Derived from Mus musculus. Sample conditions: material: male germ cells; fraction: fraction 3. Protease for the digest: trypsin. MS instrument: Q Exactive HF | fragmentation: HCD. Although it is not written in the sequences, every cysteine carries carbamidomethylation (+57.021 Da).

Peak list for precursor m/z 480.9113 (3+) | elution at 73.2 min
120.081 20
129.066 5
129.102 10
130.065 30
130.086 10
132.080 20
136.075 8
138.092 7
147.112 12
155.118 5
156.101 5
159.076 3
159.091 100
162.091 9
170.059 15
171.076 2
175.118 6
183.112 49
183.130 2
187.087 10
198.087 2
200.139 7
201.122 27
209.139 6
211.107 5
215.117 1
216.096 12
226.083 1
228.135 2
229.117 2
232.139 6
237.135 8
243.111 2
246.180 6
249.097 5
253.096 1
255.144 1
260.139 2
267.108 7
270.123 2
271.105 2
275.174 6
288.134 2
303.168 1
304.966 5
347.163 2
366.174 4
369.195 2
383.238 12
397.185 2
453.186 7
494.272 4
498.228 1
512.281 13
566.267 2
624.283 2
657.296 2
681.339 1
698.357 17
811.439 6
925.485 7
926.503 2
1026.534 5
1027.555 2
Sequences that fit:
#1 EVWTNLWEHVK - 0.99
Modified residues: none; Calculated monoisotopic mass: 1439.7197 Da; Matched intensity: 57%; Backbone bonds with an ion: 9 of 10; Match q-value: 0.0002; Source protein: E3 ubiquitin-protein ligase RNF213 (Rnf213, E9Q555); Measured neutral mass: 1439.712 Da
Labelled peaks:
120.081 20 unknown
129.066 5 unknown
129.102 10 y1-18
130.065 30 unknown
130.086 10 y1-17
132.080 20 unknown
136.075 8 unknown
138.092 7 unknown
147.112 12 y1
155.118 5 unknown
156.101 5 unknown
159.076 3 unknown
159.091 100 Imm-W
162.091 9 unknown
170.059 15 unknown
171.076 2 unknown
175.118 6 unknown
183.112 49 unknown
183.130 2 unknown
187.087 10 unknown
198.087 2 int TN-18
200.139 7 int NL-28
201.122 27 a2
209.139 6 int HV-28
211.107 5 b2-18
215.117 1 unknown
216.096 12 int TN
226.083 1 unknown
228.135 2 int NL
229.117 2 b2
232.139 6 unknown
237.135 8 int HV
243.111 2 unknown
246.180 6 y2
249.097 5 int EH-18
253.096 1 unknown
255.144 1 unknown
260.139 2 int WT-28
267.108 7 int EH
270.123 2 int WT-18
271.105 2 unknown
275.174 6 unknown
288.134 2 int WT
303.168 1 unknown
304.966 5 unknown
347.163 2 unknown
366.174 4 int EHV
369.195 2 unknown
383.238 12 y3
397.185 2 b3-18
453.186 7 int WEH
494.272 4 y4-18
498.228 1 b4-18
512.281 13 y4
566.267 2 int LWEH
624.283 2 unknown
657.296 2 unknown
681.339 1 y5-17
698.357 17 y5
811.439 6 y6
925.485 7 y7
926.503 2 unknown
1026.534 5 y8
1027.555 2 unknown